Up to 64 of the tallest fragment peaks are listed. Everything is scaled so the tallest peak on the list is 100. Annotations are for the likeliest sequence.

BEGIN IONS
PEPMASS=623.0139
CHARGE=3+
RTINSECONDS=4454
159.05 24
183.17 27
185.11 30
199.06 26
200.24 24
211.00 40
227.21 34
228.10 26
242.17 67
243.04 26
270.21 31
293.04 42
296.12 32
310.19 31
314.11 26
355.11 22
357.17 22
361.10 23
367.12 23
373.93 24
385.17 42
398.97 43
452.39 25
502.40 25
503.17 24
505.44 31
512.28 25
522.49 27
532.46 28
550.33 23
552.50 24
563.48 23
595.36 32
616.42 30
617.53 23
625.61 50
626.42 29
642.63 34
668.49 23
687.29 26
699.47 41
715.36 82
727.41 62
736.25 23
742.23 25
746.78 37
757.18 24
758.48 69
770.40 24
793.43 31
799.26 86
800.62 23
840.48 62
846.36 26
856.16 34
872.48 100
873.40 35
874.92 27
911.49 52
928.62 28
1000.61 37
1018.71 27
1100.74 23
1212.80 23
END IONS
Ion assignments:
y2 +DK(+8): 270.21
y4 +IE: 512.28
y6 +TN: 727.41
y7 +L: 840.48
y8 +A: 911.49
b2 +YE: 293.04
b5 +LPL: 616.42
b6 +V: 715.36
b14²⁺: 799.26
b9-H2O²⁺: 505.44
Peptide: YELPLVIQALTNIEDK(+8)
Certainty: 99%
Calculated mass: 1866.0230 Da; Precursor mass error: -1.7 ppm; Explained intensity: 23%; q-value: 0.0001; Order not shown by the fragments: Y1-E2, L3-L5, I7-Q8, T11-N12, I13-E14, D15-K16

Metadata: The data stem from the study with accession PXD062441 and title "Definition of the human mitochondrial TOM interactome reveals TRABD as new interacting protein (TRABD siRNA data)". The sample was prepared from Homo sapiens. SILAC-labelled HEK293 Flp-In T-REx cells, siRNA knockdown for 72 h, equal lysate amounts mixed, urea lysis, reduction/alkylation, tryptic in-solution digestion; Vanquish Neo UHPLC coupled to Orbitrap Ascend Tribrid. The sample: strain: HEK293 Flp-In T-REx; material: whole cell lysate; medium: SILAC DMEM high glucose with 10% dialyzed FBS; time: 72 h after siRNA transfection; silac mix: TRABD siRNA versus non-targeting siRNA. The protease here was trypsin. The spectra come from Orbitrap Ascend, and fragmentation was by HCD. MS2 resolution: low (0.5 m/z tolerance).